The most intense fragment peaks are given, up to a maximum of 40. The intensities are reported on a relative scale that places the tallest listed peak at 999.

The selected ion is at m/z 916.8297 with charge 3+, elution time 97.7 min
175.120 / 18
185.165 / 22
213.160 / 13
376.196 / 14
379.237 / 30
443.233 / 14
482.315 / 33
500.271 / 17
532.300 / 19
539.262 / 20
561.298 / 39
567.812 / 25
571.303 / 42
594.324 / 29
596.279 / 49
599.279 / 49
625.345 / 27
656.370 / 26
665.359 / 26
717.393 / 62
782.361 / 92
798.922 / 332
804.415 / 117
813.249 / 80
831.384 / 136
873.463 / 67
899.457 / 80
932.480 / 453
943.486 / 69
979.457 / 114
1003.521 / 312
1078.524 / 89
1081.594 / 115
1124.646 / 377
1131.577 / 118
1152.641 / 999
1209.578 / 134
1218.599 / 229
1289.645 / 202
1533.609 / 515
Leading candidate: SEALVRPAAVSAPPLASQAGASGVSTTPR
Est. probability: 0.99
Molecular formula: C117H198N36O40; Error: +3.9 ppm; Explained intensity: 69%; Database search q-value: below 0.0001; Taxon: Toxoplasma gondii; Observed mass: 2747.467 Da; Order not fixed by the main ion series: S1-V5, P7-S11, P14-L15, G20-A21, G23-V24, S25-P28
Marked peaks:
1152.641,b12
932.480,y10
1124.646,a12
798.922,y17^2+
1003.521,y11
1218.599,y13
1289.645,y14
1131.577,y12
804.415,y8
1081.594,b11
717.393,y7
561.298,y5
379.237,APPL internal
594.324,PPLASQ internal
625.345,b13^2+
656.370,b6
665.359,b14-NH3^2+
567.812,b12-H2O^2+
185.165,LV-CO internal
532.300,b11-H2O^2+
175.120,y1
500.271,b5
213.160,LV internal

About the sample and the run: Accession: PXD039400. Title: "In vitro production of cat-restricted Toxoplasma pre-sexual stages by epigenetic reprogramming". Organisms in this study: Homo sapiens and Toxoplasma gondii RH. Experimental condition: strain: RH AP2XII-1 mAID / AP2XI-2 mAID; material: infected human foreskin fibroblast cells; genotype: AP2XII-1 and AP2XI-2 conditional double knockdown (auxin-inducible degron); treatment: indole-3-acetic acid (AP2 depletion); time: 48 h; medium: DMEM with 10% fetal bovine serum. Proteins were digested with trypsin. Measured on Q Exactive HF.